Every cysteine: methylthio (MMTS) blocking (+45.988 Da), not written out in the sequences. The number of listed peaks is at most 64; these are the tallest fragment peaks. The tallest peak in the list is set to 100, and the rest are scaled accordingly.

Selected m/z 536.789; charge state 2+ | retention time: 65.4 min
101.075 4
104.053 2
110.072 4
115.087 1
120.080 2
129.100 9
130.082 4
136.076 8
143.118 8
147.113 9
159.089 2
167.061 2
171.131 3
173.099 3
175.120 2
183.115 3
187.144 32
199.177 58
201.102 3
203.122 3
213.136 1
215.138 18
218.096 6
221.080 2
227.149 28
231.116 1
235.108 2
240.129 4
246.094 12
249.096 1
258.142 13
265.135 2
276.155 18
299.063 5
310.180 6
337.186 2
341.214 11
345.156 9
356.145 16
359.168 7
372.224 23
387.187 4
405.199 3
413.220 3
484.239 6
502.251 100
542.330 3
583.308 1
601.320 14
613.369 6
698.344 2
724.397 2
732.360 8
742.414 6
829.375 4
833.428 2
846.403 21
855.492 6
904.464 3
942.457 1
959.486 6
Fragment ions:
| m/z | ion |
|---|---|
| 147.11 | y1 |
| 276.16 | y2 |
| 405.20 | y3 |
| 502.25 | y4 |
| 601.32 | y5 |
| 732.36 | y6 |
| 846.40 | y7 |
| 959.49 | y8 |
| 341.21 | b3 |
| 258.14 | y2-18 |
| 387.19 | y3-18 |
| 484.24 | y4-18 |
| 583.31 | y5-18 |
| 829.38 | y7-17 |
| 942.46 | y8-17 |
| 203.12 | internal-MV-28 |
| 231.12 | internal-MV |
| 345.16 | internal-NMV |
| 356.15 | internal-PEE |
| 104.05 | imm M |
Candidate sequences: {"ILNMVPEEK": "99%"}
Molecular formula: C47H81N11O15S
Monoisotopic mass: 1071.5634 Da
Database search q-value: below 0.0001
Protein: Tudor-interacting repair regulator protein (NUDT16L1, Q9IAY5)
Location: 201-209
Organism: Gallus gallus
Probably co-isolated: TLIEAGLPQK, charge 2, m/z 535.32; its peaks: b2 215.14, y3 372.22, y5 542.33, y6 613.37, y7 742.41, y8 855.49

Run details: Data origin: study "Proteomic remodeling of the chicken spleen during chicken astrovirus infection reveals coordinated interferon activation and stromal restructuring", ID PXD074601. Taxon: Gallus gallus. Conditions of this sample: strain: specific-pathogen-free White Leghorn; material: spleen; time: 4 days post-infection. Cleavage enzyme: trypsin. Instrument for these spectra: Q Exactive.